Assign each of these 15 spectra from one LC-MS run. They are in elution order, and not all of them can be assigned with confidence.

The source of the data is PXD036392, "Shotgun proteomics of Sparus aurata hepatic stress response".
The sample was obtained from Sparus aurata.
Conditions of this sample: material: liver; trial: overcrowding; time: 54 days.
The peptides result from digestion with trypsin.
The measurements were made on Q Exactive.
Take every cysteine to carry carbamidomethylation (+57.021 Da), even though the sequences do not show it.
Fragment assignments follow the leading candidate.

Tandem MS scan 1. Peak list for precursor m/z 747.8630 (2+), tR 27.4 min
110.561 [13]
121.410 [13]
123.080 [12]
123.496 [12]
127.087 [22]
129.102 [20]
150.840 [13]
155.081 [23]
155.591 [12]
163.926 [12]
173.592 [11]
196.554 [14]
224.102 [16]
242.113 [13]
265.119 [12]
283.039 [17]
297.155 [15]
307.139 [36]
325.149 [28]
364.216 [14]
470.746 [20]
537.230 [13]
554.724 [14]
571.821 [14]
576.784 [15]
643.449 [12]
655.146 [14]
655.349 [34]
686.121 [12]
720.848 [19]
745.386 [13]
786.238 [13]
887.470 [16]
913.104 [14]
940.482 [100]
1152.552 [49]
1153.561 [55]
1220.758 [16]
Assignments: 655.35 [y7] | 940.48 [y10] | 470.75 [y10 2+] | 1152.55 [y12] | 576.78 [y12 2+] | 155.08 [b2] | 242.11 [b3] | 224.10 [b3-H2O] | 325.15 [b4-H2O] | 537.23 [b6-H2O] | 127.09 [a2] | 297.16 [int. PAGA] | 1153.56 [y12 iso1]
Peptide candidates:
1. GPSTPDPSTPAGAPSR | 90%
Molecular formula: C62H99N19O24 | Precursor error: +0.3 ppm | Intensity explained: 52% | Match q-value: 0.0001 | Species: Sparus aurata

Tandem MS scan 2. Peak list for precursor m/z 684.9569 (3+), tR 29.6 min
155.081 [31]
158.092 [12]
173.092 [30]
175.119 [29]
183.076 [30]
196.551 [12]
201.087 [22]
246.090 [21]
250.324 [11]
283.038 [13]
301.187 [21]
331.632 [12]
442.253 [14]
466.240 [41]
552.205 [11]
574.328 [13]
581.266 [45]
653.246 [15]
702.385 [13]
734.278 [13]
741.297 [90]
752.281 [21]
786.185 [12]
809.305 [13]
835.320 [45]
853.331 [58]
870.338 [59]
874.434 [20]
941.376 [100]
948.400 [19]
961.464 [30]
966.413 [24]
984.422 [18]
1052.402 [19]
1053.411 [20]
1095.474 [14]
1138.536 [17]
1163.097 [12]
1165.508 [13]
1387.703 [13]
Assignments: 175.12 [y1] | 466.24 [y3] | 581.27 [y4] | 741.30 [y5] | 870.34 [y6] | 941.38 [y7] | 201.09 [b2] | 984.42 [b9] | 158.09 [y1-NH3] | 1052.40 [y8-NH3] | 183.08 [b2-H2O] | 752.28 [b7-H2O] | 853.33 [b8-H2O] | 966.41 [b9-H2O] | 1165.51 [b11-H2O] | 173.09 [a2] | 1053.41 [y8-NH3 iso1]
Peptide candidates:
1. EAEESHSTLQAECDQYR | 99%
Molecular formula: C82H125N25O35S | Precursor error: -0.1 ppm | Intensity explained: 62% | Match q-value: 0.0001 | Species: Sparus aurata

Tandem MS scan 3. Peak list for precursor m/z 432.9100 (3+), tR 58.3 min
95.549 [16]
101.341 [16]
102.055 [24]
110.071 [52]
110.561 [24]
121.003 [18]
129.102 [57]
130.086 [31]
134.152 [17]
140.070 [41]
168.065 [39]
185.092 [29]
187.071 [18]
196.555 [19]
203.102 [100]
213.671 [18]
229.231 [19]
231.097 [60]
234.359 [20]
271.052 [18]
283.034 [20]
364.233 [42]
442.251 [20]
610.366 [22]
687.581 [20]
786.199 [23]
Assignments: 610.37 [y5] | 231.10 [b2] | 129.10 [y1-H2O] | 130.09 [y1-NH3] | 203.10 [a2] | 364.23 [int. LLH] | 102.06 [imm(E)] | 110.07 [imm(H)]
Peptide candidates:
1. TETELLHIVNK | 60%

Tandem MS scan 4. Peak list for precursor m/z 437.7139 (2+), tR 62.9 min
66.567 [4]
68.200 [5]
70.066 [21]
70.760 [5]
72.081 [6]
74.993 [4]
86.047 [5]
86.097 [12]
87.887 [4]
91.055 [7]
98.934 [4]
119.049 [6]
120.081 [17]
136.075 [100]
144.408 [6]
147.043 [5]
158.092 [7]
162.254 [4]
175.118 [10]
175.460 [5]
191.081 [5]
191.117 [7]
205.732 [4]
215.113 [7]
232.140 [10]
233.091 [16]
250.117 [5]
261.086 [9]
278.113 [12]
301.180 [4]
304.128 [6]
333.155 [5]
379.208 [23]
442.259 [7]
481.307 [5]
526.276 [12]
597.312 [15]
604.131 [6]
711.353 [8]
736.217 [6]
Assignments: 175.12 [y1] | 232.14 [y2] | 379.21 [y3] | 526.28 [y4] | 597.31 [y5] | 711.35 [y6] | 278.11 [b2] | 158.09 [y1-NH3] | 215.11 [y2-NH3] | 261.09 [b2-NH3] | 250.12 [a2] | 333.16 [int. NAF] | 120.08 [imm(F)] | 136.08 [imm(Y)]
Peptide candidates:
1. YNAFFGR | 99%
Molecular formula: C42H55N11O10 | Precursor error: -0.1 ppm | Intensity explained: 58% | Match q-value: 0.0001 | Species: Sparus aurata

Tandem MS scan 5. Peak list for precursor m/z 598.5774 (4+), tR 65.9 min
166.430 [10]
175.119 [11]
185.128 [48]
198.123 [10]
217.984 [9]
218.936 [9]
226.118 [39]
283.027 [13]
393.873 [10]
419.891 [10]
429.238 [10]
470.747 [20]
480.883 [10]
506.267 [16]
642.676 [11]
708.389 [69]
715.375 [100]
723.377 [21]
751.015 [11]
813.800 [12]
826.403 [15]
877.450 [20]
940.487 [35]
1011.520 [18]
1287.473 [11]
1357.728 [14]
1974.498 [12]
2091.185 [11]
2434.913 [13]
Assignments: 175.12 [y1] | 708.39 [y12 2+] | 723.38 [b7] | 877.45 [b9] | 715.38 [y6-NH3]
Peptide candidates:
1. GRPPLSDPGVPVYRPATLNTQR | 60%

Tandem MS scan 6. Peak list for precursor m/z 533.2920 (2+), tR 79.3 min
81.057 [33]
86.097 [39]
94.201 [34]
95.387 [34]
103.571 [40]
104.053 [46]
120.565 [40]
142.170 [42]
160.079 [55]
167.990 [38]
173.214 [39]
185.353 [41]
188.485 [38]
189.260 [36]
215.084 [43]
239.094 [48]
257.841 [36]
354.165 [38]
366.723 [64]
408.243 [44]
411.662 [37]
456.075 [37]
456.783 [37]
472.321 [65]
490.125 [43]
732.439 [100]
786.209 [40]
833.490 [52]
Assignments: 472.32 [y4] | 732.44 [y6] | 366.72 [y6 2+] | 833.49 [y7] | 408.24 [y7-H2O 2+] | 215.08 [b2-H2O] | 86.10 [imm(L/I)] | 104.05 [imm(M)]
Peptide candidates:
1. MTTPYALIR | 90%
Molecular formula: C48H80N12O13S | Precursor error: +0.6 ppm | Intensity explained: 37% | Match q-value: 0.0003 | Species: Sparus aurata

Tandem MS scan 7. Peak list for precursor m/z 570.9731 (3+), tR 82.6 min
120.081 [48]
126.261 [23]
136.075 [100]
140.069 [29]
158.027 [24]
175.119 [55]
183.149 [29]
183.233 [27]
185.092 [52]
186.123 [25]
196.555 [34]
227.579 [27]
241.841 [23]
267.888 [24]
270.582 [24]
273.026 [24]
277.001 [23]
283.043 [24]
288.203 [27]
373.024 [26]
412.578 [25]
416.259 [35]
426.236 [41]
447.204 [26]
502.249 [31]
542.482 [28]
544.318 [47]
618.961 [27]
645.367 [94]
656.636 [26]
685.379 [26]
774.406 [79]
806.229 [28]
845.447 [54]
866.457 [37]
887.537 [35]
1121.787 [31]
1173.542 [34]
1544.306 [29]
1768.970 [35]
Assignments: 175.12 [y1] | 288.20 [y2] | 416.26 [y3] | 544.32 [y4] | 645.37 [y5] | 774.41 [y6] | 845.45 [y7] | 185.09 [b2] | 426.24 [b4] | 866.46 [b8]
Peptide candidates:
1. SPLQPLTEAETQQLR | 99%
Molecular formula: C73H123N21O26 | Precursor error: +1.6 ppm | Intensity explained: 36% | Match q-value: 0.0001 | Species: Sparus aurata

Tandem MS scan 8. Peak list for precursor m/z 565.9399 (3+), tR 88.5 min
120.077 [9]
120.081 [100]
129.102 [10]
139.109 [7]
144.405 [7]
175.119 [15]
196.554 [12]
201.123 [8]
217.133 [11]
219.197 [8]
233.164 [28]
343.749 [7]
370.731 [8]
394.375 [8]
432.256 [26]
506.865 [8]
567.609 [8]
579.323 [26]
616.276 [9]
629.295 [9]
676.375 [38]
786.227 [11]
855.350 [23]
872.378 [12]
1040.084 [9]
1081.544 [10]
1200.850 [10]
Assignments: 175.12 [y1] | 432.26 [y4] | 579.32 [y5] | 676.38 [y6] | 1081.54 [y11] | 855.35 [b9-H2O] | 201.12 [int. TV] | 120.08 [imm(F)]
Peptide candidates:
1. VCFAHGGGSFPFTVGR | 90%
Molecular formula: C77H110N22O20S | Precursor error: -0.5 ppm | Intensity explained: 56% | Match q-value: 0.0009 | Species: Sparus aurata

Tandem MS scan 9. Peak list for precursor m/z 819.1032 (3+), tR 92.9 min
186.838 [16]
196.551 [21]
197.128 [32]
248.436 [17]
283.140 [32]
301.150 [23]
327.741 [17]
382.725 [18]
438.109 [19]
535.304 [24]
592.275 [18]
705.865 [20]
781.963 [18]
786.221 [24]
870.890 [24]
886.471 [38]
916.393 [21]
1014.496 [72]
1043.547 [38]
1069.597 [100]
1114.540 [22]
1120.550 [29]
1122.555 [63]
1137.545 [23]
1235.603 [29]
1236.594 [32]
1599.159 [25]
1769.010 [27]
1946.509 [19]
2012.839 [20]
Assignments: 1069.60 [y10] | 535.30 [y10 2+] | 1043.55 [y20 2+] | 886.47 [b9]
Peptide candidates:
1. QLQGTGVTTYSLHPGVIQTELGR | 60%

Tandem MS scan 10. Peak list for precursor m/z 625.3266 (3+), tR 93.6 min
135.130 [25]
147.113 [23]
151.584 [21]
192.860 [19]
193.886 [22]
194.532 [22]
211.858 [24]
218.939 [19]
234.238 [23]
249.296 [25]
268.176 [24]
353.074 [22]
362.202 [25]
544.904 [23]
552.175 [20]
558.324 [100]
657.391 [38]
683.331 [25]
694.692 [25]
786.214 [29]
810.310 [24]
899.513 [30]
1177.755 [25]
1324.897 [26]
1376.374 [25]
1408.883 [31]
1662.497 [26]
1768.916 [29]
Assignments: 147.11 [y1] | 362.20 [y3] | 558.32 [y5] | 657.39 [y6] | 899.51 [y8]
Peptide candidates:
1. AQNSGLFEQEIVPVNTK | 90%
Molecular formula: C82H132N22O28 | Precursor error: -0.1 ppm | Intensity explained: 28% | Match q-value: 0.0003 | Species: Sparus aurata

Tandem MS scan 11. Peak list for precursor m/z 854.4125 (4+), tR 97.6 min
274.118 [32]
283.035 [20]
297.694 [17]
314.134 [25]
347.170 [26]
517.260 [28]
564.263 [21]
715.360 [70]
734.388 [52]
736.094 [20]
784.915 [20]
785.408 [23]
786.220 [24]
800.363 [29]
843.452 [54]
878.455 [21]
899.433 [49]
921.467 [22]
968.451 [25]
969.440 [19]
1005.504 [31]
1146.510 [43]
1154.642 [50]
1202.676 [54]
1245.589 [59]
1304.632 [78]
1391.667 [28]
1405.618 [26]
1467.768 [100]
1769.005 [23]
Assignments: 517.26 [y5] | 715.36 [y7] | 843.45 [y8] | 1154.64 [y11] | 1467.77 [y14] | 734.39 [y14 2+] | 784.92 [y15 2+] | 921.47 [y17 2+] | 1005.50 [y19 2+] | 347.17 [b3] | 1146.51 [b10] | 1245.59 [b11] | 1405.62 [b12] | 274.12 [int. SW] | 314.13 [int. PES]
Peptide candidates:
1. AFQFVETHGEVCPASWTPESPTIKPTPEGSK | 90%
Molecular formula: C153H228N38O49S | Precursor error: -0.9 ppm | Intensity explained: 59% | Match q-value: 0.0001 | Species: Sparus aurata
Probably co-isolated: SHNGGIYAVSWSPDSSQLISASGDK/3 at m/z 855.07, with 564.26 [y6] | 800.36 [b8] | 899.43 [b9] | 1304.63 [y13] | 1391.67 [y14]

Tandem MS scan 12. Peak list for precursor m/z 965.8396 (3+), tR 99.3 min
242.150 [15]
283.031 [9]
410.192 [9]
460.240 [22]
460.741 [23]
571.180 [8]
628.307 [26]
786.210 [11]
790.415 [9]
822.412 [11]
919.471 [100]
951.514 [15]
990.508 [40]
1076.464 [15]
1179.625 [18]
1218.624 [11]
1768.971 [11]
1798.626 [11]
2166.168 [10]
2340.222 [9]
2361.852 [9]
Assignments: 822.41 [y7] | 919.47 [y8] | 460.24 [y8 2+] | 990.51 [y9] | 1218.62 [y11] | 242.15 [b3] | 628.31 [b6] | 460.74 [y8 2+ iso1]
Peptide candidates:
1. AAVAWEPGKPLSIEEVEVAPPNAHEVR | 60%

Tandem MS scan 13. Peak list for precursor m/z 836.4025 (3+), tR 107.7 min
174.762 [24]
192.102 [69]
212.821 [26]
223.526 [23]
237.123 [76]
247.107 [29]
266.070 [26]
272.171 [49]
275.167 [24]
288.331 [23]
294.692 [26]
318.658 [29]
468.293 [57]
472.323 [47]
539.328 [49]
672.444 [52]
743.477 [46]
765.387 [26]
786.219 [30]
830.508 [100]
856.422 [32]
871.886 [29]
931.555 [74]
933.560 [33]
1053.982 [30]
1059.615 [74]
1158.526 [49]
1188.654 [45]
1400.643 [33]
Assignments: 472.32 [y4] | 672.44 [y6] | 743.48 [y7] | 830.51 [y8] | 931.56 [y9] | 1059.62 [y10] | 1188.65 [y11] | 247.11 [b2-H2O] | 1158.53 [b21-NH3 2+] | 237.12 [a2]
Peptide candidates:
1. YTADEDGKYEFEQTSATVLALR | 90%
Molecular formula: C110H167N27O40 | Precursor error: -0.3 ppm | Intensity explained: 48% | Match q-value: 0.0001 | Species: Sparus aurata

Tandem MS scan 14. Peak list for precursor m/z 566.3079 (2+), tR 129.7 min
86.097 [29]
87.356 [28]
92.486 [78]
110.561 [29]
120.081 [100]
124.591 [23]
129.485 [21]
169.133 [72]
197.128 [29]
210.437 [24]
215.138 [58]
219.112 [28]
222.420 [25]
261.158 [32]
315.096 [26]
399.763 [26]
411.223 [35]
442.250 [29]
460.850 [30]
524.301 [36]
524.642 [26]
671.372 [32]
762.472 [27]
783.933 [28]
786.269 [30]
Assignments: 411.22 [y3] | 524.30 [y4] | 671.37 [y5] | 215.14 [a2] | 86.10 [imm(L/I)] | 120.08 [imm(F)]
Peptide candidates:
1. ELFAFLYTK | 90%
Molecular formula: C57H82N10O14 | Precursor error: +0.0 ppm | Intensity explained: 32% | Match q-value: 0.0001 | Species: Sparus aurata

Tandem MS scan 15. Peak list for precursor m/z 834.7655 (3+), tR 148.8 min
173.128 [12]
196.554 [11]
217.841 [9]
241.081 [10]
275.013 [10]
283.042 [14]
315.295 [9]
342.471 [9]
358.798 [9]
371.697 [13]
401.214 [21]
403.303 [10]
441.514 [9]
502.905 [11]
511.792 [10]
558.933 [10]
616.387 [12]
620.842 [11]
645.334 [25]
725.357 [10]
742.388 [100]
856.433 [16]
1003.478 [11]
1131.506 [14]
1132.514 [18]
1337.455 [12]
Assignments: 401.21 [y3] | 645.33 [y5] | 742.39 [y6] | 371.70 [y6 2+] | 1131.51 [y9] | 725.36 [y6-NH3] | 856.43 [b9-H2O] | 173.13 [a2] | 1132.51 [y9 iso1]
Peptide candidates:
1. LSSIASTDVLATVLEEMPPFPER | 60%